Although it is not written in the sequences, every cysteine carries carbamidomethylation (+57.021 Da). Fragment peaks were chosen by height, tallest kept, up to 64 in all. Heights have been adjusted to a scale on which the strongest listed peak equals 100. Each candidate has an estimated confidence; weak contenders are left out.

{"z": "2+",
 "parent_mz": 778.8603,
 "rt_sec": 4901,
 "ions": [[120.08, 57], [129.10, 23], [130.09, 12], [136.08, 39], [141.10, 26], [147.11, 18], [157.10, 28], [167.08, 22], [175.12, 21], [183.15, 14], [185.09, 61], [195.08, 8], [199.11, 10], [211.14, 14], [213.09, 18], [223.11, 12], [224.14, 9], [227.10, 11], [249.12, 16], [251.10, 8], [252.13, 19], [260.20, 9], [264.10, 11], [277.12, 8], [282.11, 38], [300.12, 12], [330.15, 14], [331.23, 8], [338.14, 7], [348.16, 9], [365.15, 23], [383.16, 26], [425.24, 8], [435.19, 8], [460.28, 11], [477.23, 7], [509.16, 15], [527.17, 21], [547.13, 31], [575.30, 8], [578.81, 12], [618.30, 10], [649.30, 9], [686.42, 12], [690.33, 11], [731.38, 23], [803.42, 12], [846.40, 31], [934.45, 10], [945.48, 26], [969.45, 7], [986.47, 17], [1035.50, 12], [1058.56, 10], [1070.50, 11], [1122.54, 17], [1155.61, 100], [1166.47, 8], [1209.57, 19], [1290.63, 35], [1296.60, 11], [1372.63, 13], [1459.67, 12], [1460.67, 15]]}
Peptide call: PSYSSTMIDDEALK, 99%
Chemical formula: C66H105N15O26S
Theoretical neutral mass: 1555.7076 Da
Mass error: -1.0 ppm
Intensity explained: 34%
Bonds covered: 13 of 13
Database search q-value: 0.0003
From protein: 5'-AMP-activated protein kinase catalytic subunit alpha-1 (PRKAA1, Q13131)
Protein positions: 292-305
Precursor neutral mass: 1555.706 Da
Peptide ends: one end was not made by the enzyme
Residues the ladder does not order: none
Peaks accounted for: 129.10 -> y1-H2O, 130.09 -> y1-NH3, 136.08 -> imm(Y), 147.11 -> y1, 157.10 -> a2, 167.08 -> b2-H2O, 185.09 -> b2, 260.20 -> y2, 330.15 -> b3-H2O, 331.23 -> y3, 338.14 -> int SYS, 348.16 -> b3, 435.19 -> b4, 460.28 -> y4, 575.30 -> y5, 690.33 -> y6, 803.42 -> y7, 934.45 -> y8, 1035.50 -> y9, 1122.54 -> y10, 1209.57 -> y11, 1372.63 -> y12, 1459.67 -> y13, 1460.67 -> y13 isotope

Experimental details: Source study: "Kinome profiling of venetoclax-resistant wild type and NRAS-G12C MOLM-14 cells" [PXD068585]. The sample analysed here came from Homo sapiens. Conditions of this sample: strain: MOLM-14; material: cells; genotype: NRAS G12C; extract: multiplexed kinase inhibitor bead enrichment. Enzymatic digestion was performed using trypsin. Which instrument and fragmentation? Q Exactive HF and HCD.